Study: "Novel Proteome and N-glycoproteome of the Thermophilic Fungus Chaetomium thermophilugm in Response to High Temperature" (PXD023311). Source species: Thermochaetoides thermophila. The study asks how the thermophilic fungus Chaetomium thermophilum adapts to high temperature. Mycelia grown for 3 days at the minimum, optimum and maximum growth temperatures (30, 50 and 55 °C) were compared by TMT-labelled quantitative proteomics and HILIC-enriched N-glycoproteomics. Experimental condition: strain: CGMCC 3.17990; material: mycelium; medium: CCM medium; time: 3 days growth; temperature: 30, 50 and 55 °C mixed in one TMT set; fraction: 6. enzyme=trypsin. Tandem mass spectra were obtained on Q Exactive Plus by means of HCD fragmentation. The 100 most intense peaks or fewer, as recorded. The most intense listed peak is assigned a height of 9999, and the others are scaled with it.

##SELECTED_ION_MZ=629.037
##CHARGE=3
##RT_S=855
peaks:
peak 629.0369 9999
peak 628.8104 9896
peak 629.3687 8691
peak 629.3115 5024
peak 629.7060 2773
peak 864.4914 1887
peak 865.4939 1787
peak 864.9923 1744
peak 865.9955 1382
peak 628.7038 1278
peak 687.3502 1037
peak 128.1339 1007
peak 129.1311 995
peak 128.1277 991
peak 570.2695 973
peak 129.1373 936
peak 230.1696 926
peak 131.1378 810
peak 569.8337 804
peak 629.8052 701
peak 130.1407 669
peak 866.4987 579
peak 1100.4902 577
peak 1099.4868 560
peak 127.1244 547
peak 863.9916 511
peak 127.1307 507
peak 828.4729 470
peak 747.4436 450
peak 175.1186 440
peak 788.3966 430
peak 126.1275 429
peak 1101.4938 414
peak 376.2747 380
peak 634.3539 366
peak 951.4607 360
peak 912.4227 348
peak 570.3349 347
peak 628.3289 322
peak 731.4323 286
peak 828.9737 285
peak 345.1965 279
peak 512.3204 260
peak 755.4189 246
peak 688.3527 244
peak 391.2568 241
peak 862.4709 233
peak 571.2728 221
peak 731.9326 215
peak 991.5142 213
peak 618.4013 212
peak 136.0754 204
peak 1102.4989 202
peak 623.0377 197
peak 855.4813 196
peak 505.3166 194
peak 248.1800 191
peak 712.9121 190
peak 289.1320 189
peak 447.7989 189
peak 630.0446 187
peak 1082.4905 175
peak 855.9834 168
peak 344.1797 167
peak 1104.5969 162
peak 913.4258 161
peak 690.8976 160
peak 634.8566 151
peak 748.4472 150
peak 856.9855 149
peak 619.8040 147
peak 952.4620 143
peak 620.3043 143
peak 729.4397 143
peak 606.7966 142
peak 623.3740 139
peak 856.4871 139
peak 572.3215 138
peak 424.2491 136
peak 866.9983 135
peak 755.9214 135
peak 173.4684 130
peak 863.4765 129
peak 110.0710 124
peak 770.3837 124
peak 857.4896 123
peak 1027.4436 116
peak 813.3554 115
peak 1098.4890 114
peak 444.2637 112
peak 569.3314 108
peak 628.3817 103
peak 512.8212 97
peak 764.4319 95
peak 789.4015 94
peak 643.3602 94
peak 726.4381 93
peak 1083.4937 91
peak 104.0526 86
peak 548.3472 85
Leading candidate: [TMT6plex]-H[Carbamidomethyl]K[TMT6plex]IEDELEK[TMT6plex] (strong)
PTMs: a TMT 6/10/11-plex tag on the N-terminus, carbamidomethylation on H1, a TMT 6/10/11-plex tag on K2 and a TMT 6/10/11-plex tag on K9; Chemical formula: C75[13C]12H144N17[15N]3O25; Calculated monoisotopic mass: 1884.0925 Da; Explained intensity: 50%; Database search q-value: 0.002; Observed mass: 1884.089 Da; Stretches of unproven order: none
Fragment annotation: precursor+++ 629.04 | precursor+++ M+1 629.37 | precursor+++ M+2 629.71 | tag reporter 128.13 | tag reporter 129.13 | tag reporter 128.13 | tag reporter 129.14 | tag ion 230.17 | tag reporter 131.14 | b5++ 569.83 | tag reporter 130.14 | tag reporter 127.12 | tag reporter 127.13 | y4 747.44 | tag reporter 126.13 | y1 376.27 | b6++ 634.35 | b5++ M+1 570.33 | y8++ 731.43 | b4++ 512.32 | b8++ 755.42 | b2++ 391.26 | y5 862.47 | y8++ M+1 731.93 | y6 991.51 | y3 618.40 | precursor-H2O+++ 623.04 | y2 505.32 | b3++ 447.80 | precursor+++ M+3 630.04 | y7 1104.60 | b7++ 690.90 | b6++ M+1 634.86 | y4 M+1 748.45 | y4-H2O 729.44 | precursor-H2O+++ M+1 623.37 | b1 424.25 | b8++ M+1 755.92 | y5 M+1 863.48 | immonium H 110.07 | b4++ M+1 512.82